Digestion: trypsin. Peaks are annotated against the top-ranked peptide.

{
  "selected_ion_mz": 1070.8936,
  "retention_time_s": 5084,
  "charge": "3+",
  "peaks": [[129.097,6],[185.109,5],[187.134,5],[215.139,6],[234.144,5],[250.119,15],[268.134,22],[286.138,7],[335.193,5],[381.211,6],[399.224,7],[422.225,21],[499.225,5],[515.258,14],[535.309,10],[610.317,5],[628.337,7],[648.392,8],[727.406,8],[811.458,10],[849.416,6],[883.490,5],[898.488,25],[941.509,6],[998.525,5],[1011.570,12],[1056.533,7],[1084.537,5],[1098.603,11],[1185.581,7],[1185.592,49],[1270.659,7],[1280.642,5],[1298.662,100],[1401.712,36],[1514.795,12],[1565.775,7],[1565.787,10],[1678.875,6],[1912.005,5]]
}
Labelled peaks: b11 at 1298.662 | y13 at 1401.712 | y8 at 898.488 | y4 at 422.225 | y9 at 1011.570 | y14 at 1514.795 | y10 at 1098.603 | y5 at 535.309 | b14-H2O at 1565.787 | y7 at 811.458 | y6 at 648.392 | int(PST) at 286.138 | b10 at 1185.581 | int(IPST) at 399.224 | b9 at 1056.533 | b2 at 215.139 | b15-H2O at 1678.875 | b8 at 941.509 | y3 at 335.193 | y2 at 234.144 | b11-H2O at 1280.642
Candidate sequences:
  LTAYELLHDEIPSTLITDSSISYLISTSK (confident, 99%)
Precursor mass error: -0.2 ppm; Cleavages seen: 16 of 28; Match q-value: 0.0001; Residues whose order the peaks leave open: L1-T2, A3-H8, P12-L15, T17-S19, S28-K29